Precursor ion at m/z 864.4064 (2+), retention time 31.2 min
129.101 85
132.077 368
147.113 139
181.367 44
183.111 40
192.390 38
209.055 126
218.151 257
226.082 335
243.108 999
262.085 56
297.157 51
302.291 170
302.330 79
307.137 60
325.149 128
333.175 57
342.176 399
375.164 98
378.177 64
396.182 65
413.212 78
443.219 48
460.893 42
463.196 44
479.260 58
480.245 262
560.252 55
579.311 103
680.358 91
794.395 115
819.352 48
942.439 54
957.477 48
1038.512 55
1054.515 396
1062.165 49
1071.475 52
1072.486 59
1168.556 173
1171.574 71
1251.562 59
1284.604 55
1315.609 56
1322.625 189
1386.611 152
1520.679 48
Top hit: NQVAM[Oxidation]NPYNTVFDAK 0.99
Modified residues: oxidation on M5
Molecular formula: C75H114N20O25S
Mass error: -0.1 ppm
Explained intensity: 71%
Backbone bonds with an ion: 13 of 14
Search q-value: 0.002
Measured neutral mass: 1726.798 Da
Peak identities: 243.108 b2; 342.176 b3; 1054.515 y9; 226.082 b2-NH3; 480.245 y4; 218.151 y2; 1322.625 y12-CH4SO; 1168.556 y10; 1386.611 y12; 147.113 y1; 325.149 b3-NH3; 794.395 y7; 579.311 y5; 375.164 internal-NPY; 680.358 y6; 129.101 y1-H2O; 413.212 b4; 396.182 b4-NH3; 333.175 y3; 262.085 internal-M[Oxidation]N; 1315.609 y11; 560.252 b5; 957.477 y8

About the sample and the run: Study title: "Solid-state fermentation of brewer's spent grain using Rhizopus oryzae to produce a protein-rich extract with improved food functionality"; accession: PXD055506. Organisms in this study: Hordeum vulgare and Rhizopus arrhizus. Experimental condition: treatment: solid-state fermentation with Rhizopus oryzae; material: brewer's spent grain. Peptides were produced with trypsin as the protease. These are HCD spectra acquired on Q Exactive HF.